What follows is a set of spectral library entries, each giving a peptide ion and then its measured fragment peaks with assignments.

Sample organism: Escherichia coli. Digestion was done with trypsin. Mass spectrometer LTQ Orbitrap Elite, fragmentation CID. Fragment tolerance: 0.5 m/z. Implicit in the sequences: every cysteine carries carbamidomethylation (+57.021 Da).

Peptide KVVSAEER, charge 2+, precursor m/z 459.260
157.0	9	y1-H2O
158.0	26	?
171.1	5	?
175.0	100	y1
176.1	8	?
183.0	21	?
185.0	21	?
186.0	15	?
201.0	51	?
202.0	8	?
210.1	6	b2-H2O
211.0	16	b2-NH3
213.0	22	?
214.2	5	?
228.1	14	b2
229.0	60	?
230.2	9	?
239.0	5	?
240.0	7	?
242.0	5	?
246.2	9	?
257.0	6	?
258.0	6	?
272.1	10	?
275.1	6	?
284.1	10	?
285.2	8	?
303.2	10	?
304.1	32	y2
305.2	4	?
309.1	6	b3-H2O
310.1	5	?
327.2	6	b3
342.1	9	?
346.0	6	?
351.6	7	?
358.1	6	?
398.1	5	?
399.2	7	?
401.8	13	?
414.2	7	b4
416.3	5	?
423.2	13	?
424.2	18	?
428.2	6	?
431.2	10	?
440.2	17	?
441.2	58	?
442.2	18	?
449.5	8	?
450.6	19	?
504.1	9	y4
559.3	22	?
560.3	8	?
591.2	31	y5
592.2	7	y5 iso1
614.3	16	b6
671.3	6	?
688.3	14	?
689.3	7	?
690.3	54	y6
691.3	21	y6 iso1
789.3	39	y7
790.3	15	y7 iso1
Est. probability: 99%

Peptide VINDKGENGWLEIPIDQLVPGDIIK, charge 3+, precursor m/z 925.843
326.2	4	?
347.3	2	?
356.2	3	y3-NH3
373.4	3	y3
383.2	3	?
426.2	2	?
454.3	4	?
475.4	2	?
496.2	4	?
545.4	2	y5
555.1	2	?
567.4	2	?
575.3	2	?
624.1	2	?
642.4	100	y6
643.4	29	y6 iso1
644.4	5	?
654.2	2	?
657.0	2	?
666.4	11	?
667.2	4	?
697.5	2	?
720.7	2	?
723.8	2	?
734.9	3	b13²⁺
741.5	23	y7
742.7	6	y7 iso1
809.5	2	?
854.5	3	y8
870.5	5	b8
878.7	5	?
901.4	2	?
902.4	2	?
908.4	12	?
909.4	8	?
982.6	2	y9
984.6	2	?
1010.2	2	?
1017.9	5	b18²⁺
1019.4	2	?
1031.7	2	?
1059.4	5	?
1067.8	5	b19²⁺
1068.5	5	?
1096.5	2	?
1097.7	3	y10
1098.8	2	y10 iso1
1113.4	5	b10
1114.5	2	b10 iso1
1210.7	4	y11
1211.9	3	y11 iso1
1226.5	5	b11
1227.8	2	?
1256.5	3	?
1307.6	26	y12
1308.7	18	y12 iso1
1309.8	7	?
1310.9	2	?
1355.5	3	b12
1357.7	2	?
1468.6	11	b13
1469.7	10	b13 iso1
1470.9	4	?
1550.9	2	?
Est. probability: 99%

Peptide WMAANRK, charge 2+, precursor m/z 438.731
128.9	7	?
129.9	6	?
144.0	5	?
147.0	13	y1
148.9	26	?
154.9	7	?
157.9	6	?
158.9	14	?
169.9	5	?
172.9	13	?
175.1	7	?
200.9	18	?
212.9	7	?
218.0	9	?
225.9	8	?
226.9	11	?
242.0	17	?
244.0	29	?
244.9	6	?
260.1	6	?
261.0	6	?
290.1	51	a2
291.0	7	?
301.2	5	?
303.1	6	y2
305.0	6	?
309.1	5	?
316.8	7	?
318.0	22	b2
329.9	21	?
338.5	5	?
345.6	6	y6²⁺
381.0	14	?
389.1	9	b3
394.2	7	?
403.1	9	?
416.3	15	?
417.4	6	?
420.2	7	?
421.1	14	?
421.9	5	?
429.4	18	?
430.2	55	?
430.9	18	?
488.2	15	y4
497.2	20	?
536.2	6	?
547.3	14	?
559.3	100	y5
560.2	27	y5 iso1
561.2	5	?
571.3	5	?
572.3	6	?
593.1	24	?
631.3	7	?
632.2	6	?
633.2	33	?
676.3	17	?
677.2	6	?
689.2	7	?
690.3	12	y6
730.3	7	b6
731.4	8	?
748.3	5	?
Est. probability: 99%

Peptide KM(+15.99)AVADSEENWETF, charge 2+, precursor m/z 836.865
267.0	42	y2
316.1	19	?
347.2	14	?
358.5	16	?
378.1	20	y3-H2O
382.2	14	?
446.1	60	b4
479.1	16	?
517.1	13	b5
531.2	14	?
537.4	15	?
554.3	13	?
564.1	12	y4-H2O
571.3	51	?
572.3	31	?
573.2	25	?
574.3	17	?
582.1	19	y4
605.2	13	?
610.7	17	?
618.1	16	?
632.2	34	b6
646.1	19	?
674.3	30	?
696.1	25	y5
703.5	32	?
704.5	20	?
746.4	15	?
752.5	15	?
754.1	13	?
774.4	22	?
775.3	34	?
776.5	23	?
800.1	14	?
801.1	24	?
808.4	14	?
815.2	13	?
818.3	49	?
819.3	66	?
825.4	18	?
827.9	38	precursor-H2O²⁺
861.8	17	?
879.3	16	?
896.0	12	?
957.4	15	?
977.4	39	?
1004.7	14	?
1024.5	15	?
1033.7	16	?
1042.3	17	?
1043.5	15	?
1091.4	18	b10
1099.4	27	?
1100.3	51	?
1101.4	100	?
1102.7	38	?
1209.2	30	?
1227.2	31	y10
1229.6	44	?
1277.4	42	b11
1278.4	21	b11 iso1
1406.3	50	b12
1407.3	45	b12 iso1
1525.7	14	?
Est. probability: 99%